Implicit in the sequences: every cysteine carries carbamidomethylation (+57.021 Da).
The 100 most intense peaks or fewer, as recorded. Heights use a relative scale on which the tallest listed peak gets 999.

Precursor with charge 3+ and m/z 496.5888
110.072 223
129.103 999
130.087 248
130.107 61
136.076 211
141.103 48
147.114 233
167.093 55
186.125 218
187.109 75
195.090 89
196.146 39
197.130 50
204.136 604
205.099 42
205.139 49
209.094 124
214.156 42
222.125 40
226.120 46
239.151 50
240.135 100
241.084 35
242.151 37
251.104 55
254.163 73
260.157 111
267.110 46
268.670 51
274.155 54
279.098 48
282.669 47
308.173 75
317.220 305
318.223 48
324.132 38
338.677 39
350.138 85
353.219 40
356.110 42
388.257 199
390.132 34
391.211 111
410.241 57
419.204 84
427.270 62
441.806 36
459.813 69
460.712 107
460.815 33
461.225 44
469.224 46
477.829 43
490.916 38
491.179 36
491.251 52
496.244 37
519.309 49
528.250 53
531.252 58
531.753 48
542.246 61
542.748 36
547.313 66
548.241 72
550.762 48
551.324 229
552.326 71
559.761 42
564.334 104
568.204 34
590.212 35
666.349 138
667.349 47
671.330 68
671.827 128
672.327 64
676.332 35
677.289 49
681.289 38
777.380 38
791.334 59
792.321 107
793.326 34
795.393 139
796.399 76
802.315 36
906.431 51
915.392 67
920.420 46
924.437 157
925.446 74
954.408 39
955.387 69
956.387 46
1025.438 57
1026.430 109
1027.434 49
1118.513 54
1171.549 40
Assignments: y1 at 147.114, y2 at 204.136, y3 at 317.220, y4 at 388.257, y5 at 551.324, y6 at 666.349, y7 at 795.393, y8 at 924.437, y9²⁺ at 531.252, y10 at 1118.513, y10²⁺ at 559.761, b4 at 427.270, b5 at 564.334, b5²⁺ at 282.669, b8²⁺ at 469.224, b9²⁺ at 550.762, b10 at 1171.549, b12²⁺ at 671.330, y1-H2O at 129.103, y1-NH3 at 130.087, y2-H2O at 186.125, y2-NH3 at 187.109, y7-H2O at 777.380, y8-H2O at 906.431, y12-NH3²⁺ at 671.827, b2-H2O at 239.151, b2-NH3 at 240.135, b3-NH3 at 353.219, b4-NH3 at 410.241, b5-NH3²⁺ at 274.155, b6-NH3²⁺ at 338.677, b8-NH3 at 920.420, b8-NH3²⁺ at 460.712, b9-NH3²⁺ at 542.246, p-NH3³⁺ at 490.916, internal-GH-CO at 167.093, internal-GH at 195.090, internal-QL-CO at 214.156, internal-QL at 242.151, internal-DY-CO at 251.104, internal-HE at 267.110, internal-DY at 279.098, internal-LGH at 308.173, internal-GHE at 324.132, internal-DYA at 350.138, H immonium at 110.072, Y immonium at 136.076, y1-H2O M+1 at 130.107, y2 M+1 at 205.139, y3 M+1 at 318.223, p-NH3³⁺ M+1 at 491.251, y9²⁺ M+1 at 531.753, b9-NH3²⁺ M+1 at 542.748, y5 M+1 at 552.326, y6 M+1 at 667.349, y12-NH3²⁺ M+1 at 672.327, y7 M+1 at 796.399, y8 M+1 at 925.446
Likeliest peptide: KQLGHEEDYALGK
How sure: 0.99
PTMs: none
Formula: C65H102N18O22
Precursor error: +2.0 ppm
Intensity explained: 74%
Cleavages seen: 10 of 12
Residues the ladder does not order: K1-L3

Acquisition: Source species: Homo sapiens. MS/MS fragmentation: HCD.